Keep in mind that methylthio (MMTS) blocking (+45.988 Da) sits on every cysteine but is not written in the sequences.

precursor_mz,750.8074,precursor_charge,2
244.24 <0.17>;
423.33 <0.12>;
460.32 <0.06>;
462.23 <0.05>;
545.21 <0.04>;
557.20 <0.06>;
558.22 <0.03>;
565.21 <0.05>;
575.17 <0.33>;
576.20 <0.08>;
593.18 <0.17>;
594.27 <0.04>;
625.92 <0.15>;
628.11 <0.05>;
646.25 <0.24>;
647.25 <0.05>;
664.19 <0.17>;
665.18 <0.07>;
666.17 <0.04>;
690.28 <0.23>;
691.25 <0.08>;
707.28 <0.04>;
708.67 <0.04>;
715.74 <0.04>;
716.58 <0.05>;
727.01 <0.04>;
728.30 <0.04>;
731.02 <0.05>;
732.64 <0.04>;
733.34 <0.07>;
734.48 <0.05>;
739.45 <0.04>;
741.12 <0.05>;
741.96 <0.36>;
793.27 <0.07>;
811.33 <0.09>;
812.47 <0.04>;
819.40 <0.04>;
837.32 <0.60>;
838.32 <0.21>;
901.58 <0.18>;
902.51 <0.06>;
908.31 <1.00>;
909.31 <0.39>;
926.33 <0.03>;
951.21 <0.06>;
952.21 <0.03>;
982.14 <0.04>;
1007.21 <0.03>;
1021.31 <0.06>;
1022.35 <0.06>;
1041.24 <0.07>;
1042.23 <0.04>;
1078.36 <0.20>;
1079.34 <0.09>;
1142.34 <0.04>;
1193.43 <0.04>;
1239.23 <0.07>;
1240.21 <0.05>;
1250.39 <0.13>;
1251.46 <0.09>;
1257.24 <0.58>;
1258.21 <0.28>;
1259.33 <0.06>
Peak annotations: {"244.24": "y2", "460.32": "y4", "575.17": "y5", "690.28": "y6", "837.32": "y7", "908.31": "y8", "1021.31": "y9", "1078.36": "y10", "1193.43": "y11", "1250.39": "y12", "625.92": "y12++", "423.33": "b4", "593.18": "b6", "664.19": "b7", "811.33": "b8", "926.33": "b9", "1041.24": "b10", "1142.34": "b11", "1257.24": "b12", "557.20": "y5-H2O", "819.40": "y7-H2O", "462.23": "b5-H2O", "646.25": "b7-H2O", "793.27": "b8-H2O", "565.21": "a6", "741.96": "precursor-H2O++", "594.27": "b6 isotope", "665.18": "b7 isotope", "691.25": "y6 isotope", "812.47": "b8 isotope", "838.32": "y7 isotope", "909.31": "y8 isotope", "1042.23": "b10 isotope", "1079.34": "y10 isotope", "1251.46": "y12 isotope", "1258.21": "b12 isotope"}
Call: TCGN(deam)GLAFDDTDPK
Est. probability: 0.98
Modified residues: deamidation on N4; Formula: C61H93N15O25S2; Precursor mass error: +6.3 ppm; Intensity explained: 81%; Bonds covered: 11 of 13; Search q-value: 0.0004; Protein: Chitin-binding type-2 domain-containing protein (BEMITA_LOCUS8947, A0A9P0AEP4); Taxon: Bemisia tabaci; Precursor neutral mass: 1499.600 Da; Residues whose order the peaks leave open: T1-C2, P13-K14

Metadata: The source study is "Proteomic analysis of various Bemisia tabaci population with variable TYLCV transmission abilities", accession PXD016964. The material is from Bemisia tabaci. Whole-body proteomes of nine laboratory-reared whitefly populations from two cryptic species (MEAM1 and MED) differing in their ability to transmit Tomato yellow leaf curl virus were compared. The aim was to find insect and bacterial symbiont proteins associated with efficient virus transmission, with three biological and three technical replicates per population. The sample: material: whole adult insects; medium: cotton seedlings. Enzymatic digestion was performed using trypsin. For these measurements the instrument was LTQ Orbitrap Velos. Fragments were measured at unit resolution, so match them within 0.5 m/z.